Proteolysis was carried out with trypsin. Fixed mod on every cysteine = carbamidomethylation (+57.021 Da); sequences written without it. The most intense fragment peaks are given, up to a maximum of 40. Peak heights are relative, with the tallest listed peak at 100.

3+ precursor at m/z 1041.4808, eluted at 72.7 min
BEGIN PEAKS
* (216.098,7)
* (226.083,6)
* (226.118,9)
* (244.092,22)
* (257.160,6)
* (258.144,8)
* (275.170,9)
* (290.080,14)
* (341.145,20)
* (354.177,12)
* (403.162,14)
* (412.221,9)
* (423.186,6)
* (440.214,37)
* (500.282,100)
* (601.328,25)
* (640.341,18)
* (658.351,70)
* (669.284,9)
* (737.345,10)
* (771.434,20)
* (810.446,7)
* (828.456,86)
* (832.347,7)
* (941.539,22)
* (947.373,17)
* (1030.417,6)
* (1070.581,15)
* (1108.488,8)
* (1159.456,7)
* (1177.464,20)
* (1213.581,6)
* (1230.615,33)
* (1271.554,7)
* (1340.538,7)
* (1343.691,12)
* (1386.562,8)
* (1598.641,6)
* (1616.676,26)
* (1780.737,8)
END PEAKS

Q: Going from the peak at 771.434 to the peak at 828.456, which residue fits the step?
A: Gap 57.022: glycine (G), residue mass 57.021.

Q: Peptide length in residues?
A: 27 residues in total.

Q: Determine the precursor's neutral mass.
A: 3121.421 Da [(m/z − 1.00728) × 3].

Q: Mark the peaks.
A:
  275.170 y2 +QK
  500.282 y4 +PQ
  601.328 y5 +T
  658.351 y6 +G
  771.434 y7 +I
  828.456 y8 +G
  941.539 y9 +I
  1070.581 y10 +E
  1230.615 y11 +C
  1343.691 y12 +L
  244.092 b2 +NE
  341.145 b3 +P
  440.214 b4 +V
  737.345 b7 +PAE
  1108.488 b10 +DQQ
  1271.554 b11 +Y
  1616.676 b14 +DTE
  257.160 y2-H2O
  258.144 y2-NH3
  640.341 y6-H2O
  810.446 y8-H2O
  1213.581 y11-NH3
  226.083 b2-H2O
  423.186 b4-NH3
  216.098 a2
  412.221 a4
  226.118 int PQ
  290.080 int CE
  354.177 int PQQ
  403.162 int LCE
  669.284 int PAEDQQ

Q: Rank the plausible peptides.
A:
#1 NEPVPAEDQQYDTEYLCEIGIGTPQQK: 99%

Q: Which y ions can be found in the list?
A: y2, y4, y5, y6, y7, y8, y9, y10, y11 and y12.

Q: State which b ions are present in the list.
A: b2, b3, b4, b7, b10, b11 and b14.